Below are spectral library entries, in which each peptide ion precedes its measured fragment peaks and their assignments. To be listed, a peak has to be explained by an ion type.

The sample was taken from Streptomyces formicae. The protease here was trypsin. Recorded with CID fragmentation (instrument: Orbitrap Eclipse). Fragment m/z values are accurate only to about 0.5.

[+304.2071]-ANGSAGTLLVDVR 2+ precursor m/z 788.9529
274.12	38	y2
376.17	4	b1
547.31	3	b3
601.33	4	y5
634.32	5	b4
705.46	3	b5
779.84	12	precursor-H2O++
863.45	5	b7
872.45	4	y8
943.57	5	y9
976.42	4	b8
1087.59	4	y11
1089.58	6	b9
1188.65	9	b10
1201.62	16	y12
1285.75	6	b11-H2O
1303.69	100	b11
1402.68	5	b12
Assignment confidence: very high

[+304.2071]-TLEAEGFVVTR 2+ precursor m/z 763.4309
406.29	22	b1
504.30	23	y9++
519.40	18	b2
648.48	41	b3
678.40	70	y6
719.46	21	b4
754.52	100	precursor-H2O++
848.49	52	b5
878.53	65	y8
905.54	24	b6
1007.53	32	y9
1052.60	21	b7
1120.59	56	y10
1151.63	31	b8
1351.78	18	b10
Assignment confidence: very high

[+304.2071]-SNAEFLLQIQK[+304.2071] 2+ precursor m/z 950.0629
451.34	51	y1
579.45	70	y2
692.52	55	y3
706.38	35	b4
820.58	76	y4
853.49	59	b5
933.65	55	y5
966.55	48	b6
1046.74	30	y6
1079.60	100	b7
1193.81	40	y7
1207.62	92	b8
1320.78	96	b9
1448.81	54	b10
Assignment confidence: very high

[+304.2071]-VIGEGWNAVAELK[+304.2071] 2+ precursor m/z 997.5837
376.27	12	a1
404.24	44	b1
451.30	46	y1
517.35	46	b2
564.48	49	y2
693.48	43	y3
703.40	44	b4
760.42	24	b5
764.54	90	y4
863.49	37	y5
934.57	33	y6
946.54	32	b6
1048.63	39	y7
1060.55	28	b7
1131.55	66	b8
1230.63	88	b9
1231.71	13	b9 13C
1234.67	12	y8
1291.71	85	y9
1292.68	11	y9 13C
1301.66	59	b10
1302.77	13	b10 13C
1420.70	17	y10
1430.74	71	b11
1431.70	12	b11 13C
1477.76	93	y11
1478.71	21	y11 13C
1543.82	67	b12
1544.71	14	b12 13C
1590.83	100	y12
1591.83	16	y12 13C
Assignment confidence: very high